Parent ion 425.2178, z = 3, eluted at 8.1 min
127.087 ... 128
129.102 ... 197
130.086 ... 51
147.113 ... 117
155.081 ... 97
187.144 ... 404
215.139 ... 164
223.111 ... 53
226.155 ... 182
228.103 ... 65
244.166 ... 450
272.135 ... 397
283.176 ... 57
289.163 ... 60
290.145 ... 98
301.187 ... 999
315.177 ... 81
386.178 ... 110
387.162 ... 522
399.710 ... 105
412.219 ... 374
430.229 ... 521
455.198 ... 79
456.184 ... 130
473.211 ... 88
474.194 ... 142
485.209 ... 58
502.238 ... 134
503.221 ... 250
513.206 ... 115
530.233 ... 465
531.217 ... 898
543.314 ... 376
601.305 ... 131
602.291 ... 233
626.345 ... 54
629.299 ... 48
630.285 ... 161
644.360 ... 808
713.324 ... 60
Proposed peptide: RDN[Deamidated]SGVTLEGPK [0.98]
Modified residues: deamidation on N3
Chemical formula: C52H88N16O21
Calculated mass: 1272.6310 Da
Precursor error: +0.5 ppm
Explained intensity: 83%
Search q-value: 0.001
Precursor neutral mass: 1272.632 Da
Residues the ladder does not order: R1-D2
Peak identities:
internal-GP-28: 127.087
y1-18: 129.102
y1-17: 130.086
y1: 147.113
internal-GP: 155.081
internal-TL-28: 187.144
internal-TL: 215.139
y2-18: 226.155
y2: 244.166
b2: 272.135
y3-18: 283.176
y3: 301.187
b3: 387.162
y4-18: 412.219
y4: 430.229
b4-18: 456.184
b4: 474.194
a5: 503.221
b5-18: 513.206
b5: 531.217
y5: 543.314
a6: 602.291
y6-18: 626.345
b6: 630.285
y6: 644.360
b7-18: 713.324

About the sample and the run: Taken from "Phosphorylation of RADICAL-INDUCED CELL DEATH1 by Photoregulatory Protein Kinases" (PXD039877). organism=Arabidopsis thaliana. The sample: material: recombinant GST-RCD1 protein; treatment: in vitro kinase assay with GST-PPK3; extract: TiO2 phosphopeptide enrichment. Cleavage enzyme: trypsin. The fragmentation method was HCD, and the measurements were made on Q Exactive HF.